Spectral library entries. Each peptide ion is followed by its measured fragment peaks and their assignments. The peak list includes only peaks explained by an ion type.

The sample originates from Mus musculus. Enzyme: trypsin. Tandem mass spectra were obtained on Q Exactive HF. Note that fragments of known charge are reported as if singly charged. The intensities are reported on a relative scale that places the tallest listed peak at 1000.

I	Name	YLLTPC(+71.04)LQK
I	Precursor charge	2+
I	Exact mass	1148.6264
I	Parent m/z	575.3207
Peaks
129.10,"90"(y1-H2O)  130.09,"51"(y1-NH3)  136.08,"804"(immonium Y)  147.11,"217"(y1)  215.14,"46"(internal LT)  249.16,"1000"(a2)
272.11,"47"(internal PC(+71.04))  277.16,"550"(b2)  388.26,"29"(y3)  562.30,"30"(y4)  659.36,"554"(y5)  760.41,"270"(y6)
855.48,"51"(y7-H2O)  873.49,"362"(y7)
How sure: 90%

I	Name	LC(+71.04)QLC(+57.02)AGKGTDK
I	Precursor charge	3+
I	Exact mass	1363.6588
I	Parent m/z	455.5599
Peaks
101.07,"66"(immonium Q)  129.10,"1000"(y1-H2O)  130.09,"337"(y1-NH3)  133.04,"231"(immonium C(cam))  147.11,"502"(y1)  244.13,"68"(y2-H2O)
260.14,"410"(a2)  288.14,"101"(b2)  402.18,"49"(internal QLC(+57.02))  416.20,"148"(b3)  420.21,"82"(y4)  475.24,"73"(y9^2)
605.32,"128"(y6)  626.29,"58"(y11^2)  836.39,"75"(y8)  949.48,"47"(y9)
How sure: 90%

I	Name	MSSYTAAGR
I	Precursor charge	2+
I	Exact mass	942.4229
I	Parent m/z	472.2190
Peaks
104.05,"635"(immonium M)  115.09,"96"(internal AA-CO)  136.08,"324"(immonium Y)  143.08,"73"(internal AA)  158.09,"89"(y1-NH3)  175.07,"59"(internal SS)
175.12,"424"(y1)  191.09,"422"(a2)  219.08,"293"(b2)  288.10,"190"(b3-H2O)  303.18,"144"(y3)  374.22,"253"(y4)
475.26,"718"(y5)  638.33,"317"(y6)  707.35,"277"(y7-H2O)  725.36,"1000"(y7)  812.39,"873"(y8)
How sure: 99%

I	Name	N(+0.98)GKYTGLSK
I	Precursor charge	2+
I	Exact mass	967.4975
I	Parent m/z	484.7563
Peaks
101.11,"12"(immonium K)  129.10,"1000"(y1-H2O)  130.09,"144"(y1-NH3)  136.08,"40"(immonium Y)  145.06,"28"(a2)  147.11,"196"(y1)
173.06,"11"(b2)  186.12,"158"(internal GK)  216.13,"87"(y2-H2O)  217.12,"13"(y2-NH3)  234.14,"250"(y2)  265.12,"21"(internal YT)
272.16,"11"(internal TGL)  301.15,"38"(b3)  304.13,"11"(internal YTG-H2O)  322.14,"14"(internal YTG)  347.23,"22"(y3)  349.19,"13"(internal GKY)
390.22,"12"(y7-NH3^2)  404.25,"104"(y4)  418.24,"11"(y8-H2O^2)  435.22,"25"(internal YTGL)  446.20,"48"(b4-H2O)  464.21,"68"(b4)
475.75,"16"(p-H2O^2)  505.30,"176"(y5)  622.28,"28"(b6)  650.35,"35"(y6-H2O)  668.36,"474"(y6)  707.37,"13"(a7)
717.35,"26"(b7-H2O)  735.37,"26"(b7)  796.45,"53"(y7)  853.48,"142"(y8)  968.50,"216"(p)
How sure: 99%